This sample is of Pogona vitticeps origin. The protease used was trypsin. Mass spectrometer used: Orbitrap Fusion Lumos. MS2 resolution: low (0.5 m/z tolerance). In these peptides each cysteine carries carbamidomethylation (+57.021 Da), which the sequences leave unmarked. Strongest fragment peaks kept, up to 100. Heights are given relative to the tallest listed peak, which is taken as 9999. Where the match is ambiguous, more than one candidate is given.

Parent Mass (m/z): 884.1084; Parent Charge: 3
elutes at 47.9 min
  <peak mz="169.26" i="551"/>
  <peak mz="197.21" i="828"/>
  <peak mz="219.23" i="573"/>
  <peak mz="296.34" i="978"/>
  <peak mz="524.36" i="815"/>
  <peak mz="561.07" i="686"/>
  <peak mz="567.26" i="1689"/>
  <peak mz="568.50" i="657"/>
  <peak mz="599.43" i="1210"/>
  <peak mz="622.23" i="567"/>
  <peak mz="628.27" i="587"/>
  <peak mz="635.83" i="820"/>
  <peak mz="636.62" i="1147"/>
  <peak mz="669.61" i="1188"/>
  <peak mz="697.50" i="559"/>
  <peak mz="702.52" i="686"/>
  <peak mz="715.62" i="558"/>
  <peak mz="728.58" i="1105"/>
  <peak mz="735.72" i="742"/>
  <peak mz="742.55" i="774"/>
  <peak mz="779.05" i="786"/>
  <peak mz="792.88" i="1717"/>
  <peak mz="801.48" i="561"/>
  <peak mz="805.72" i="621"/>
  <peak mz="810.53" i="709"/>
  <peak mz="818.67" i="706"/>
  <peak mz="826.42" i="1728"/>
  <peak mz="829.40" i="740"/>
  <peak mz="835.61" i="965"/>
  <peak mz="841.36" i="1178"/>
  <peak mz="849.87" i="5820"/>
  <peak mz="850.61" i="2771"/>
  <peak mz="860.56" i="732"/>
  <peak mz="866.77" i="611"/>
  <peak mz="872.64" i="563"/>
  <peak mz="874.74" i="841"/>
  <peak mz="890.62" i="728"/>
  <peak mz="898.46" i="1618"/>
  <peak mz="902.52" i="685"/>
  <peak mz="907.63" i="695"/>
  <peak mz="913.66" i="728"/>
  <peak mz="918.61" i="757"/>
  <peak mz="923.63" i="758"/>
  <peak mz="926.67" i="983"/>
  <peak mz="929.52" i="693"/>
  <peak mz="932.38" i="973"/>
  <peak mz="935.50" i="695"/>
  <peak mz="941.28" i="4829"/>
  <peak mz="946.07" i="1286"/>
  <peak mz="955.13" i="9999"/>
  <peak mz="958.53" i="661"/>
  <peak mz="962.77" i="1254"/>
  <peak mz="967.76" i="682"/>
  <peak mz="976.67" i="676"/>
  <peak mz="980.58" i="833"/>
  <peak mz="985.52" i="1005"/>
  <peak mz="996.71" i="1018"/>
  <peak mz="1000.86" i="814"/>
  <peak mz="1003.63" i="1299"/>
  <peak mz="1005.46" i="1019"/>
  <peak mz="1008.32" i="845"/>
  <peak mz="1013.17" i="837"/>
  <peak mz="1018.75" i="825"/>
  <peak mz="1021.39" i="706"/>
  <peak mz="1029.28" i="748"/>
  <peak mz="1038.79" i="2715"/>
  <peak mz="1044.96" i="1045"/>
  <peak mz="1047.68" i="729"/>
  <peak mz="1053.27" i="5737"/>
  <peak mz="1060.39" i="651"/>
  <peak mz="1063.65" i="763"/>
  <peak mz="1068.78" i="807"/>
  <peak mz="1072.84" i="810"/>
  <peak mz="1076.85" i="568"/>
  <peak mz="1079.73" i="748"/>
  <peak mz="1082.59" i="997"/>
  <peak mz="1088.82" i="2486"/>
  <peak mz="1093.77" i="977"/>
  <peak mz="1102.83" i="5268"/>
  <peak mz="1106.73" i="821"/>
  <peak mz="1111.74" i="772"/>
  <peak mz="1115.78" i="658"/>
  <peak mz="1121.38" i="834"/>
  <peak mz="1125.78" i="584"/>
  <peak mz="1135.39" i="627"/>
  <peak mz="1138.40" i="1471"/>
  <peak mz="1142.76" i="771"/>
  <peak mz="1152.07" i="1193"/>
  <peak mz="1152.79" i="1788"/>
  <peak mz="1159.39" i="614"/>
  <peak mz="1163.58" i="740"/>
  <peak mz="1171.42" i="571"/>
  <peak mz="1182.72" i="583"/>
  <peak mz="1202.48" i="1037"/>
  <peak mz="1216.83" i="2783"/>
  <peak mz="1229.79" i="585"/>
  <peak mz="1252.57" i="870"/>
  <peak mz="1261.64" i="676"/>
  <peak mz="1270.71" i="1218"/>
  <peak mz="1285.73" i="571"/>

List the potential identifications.
KRPADEARGSSDGQENPLPVVVEAE
Certainty: almost certain

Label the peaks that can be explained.
219.23	y2
742.55	y7
1261.64	y24 2+
697.50	b6
1270.71	b12
635.83	b12 2+
728.58	b14 2+
792.88	b15 2+
849.87	b16 2+
567.26	b16 3+
898.46	b17 2+
599.43	b17 3+
955.13	b18 2+
1003.63	b19 2+
669.61	b19 3+
1053.27	b20 2+
1102.83	b21 2+
1152.07	b22 2+
1216.83	b23 2+
946.07	b18-H2O 2+
1093.77	b21-H2O 2+

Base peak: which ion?
For m/z 955.13, the assignment is b18 2+: the first 18 residues (KRPADEARGSSDGQENPL), charge 2+.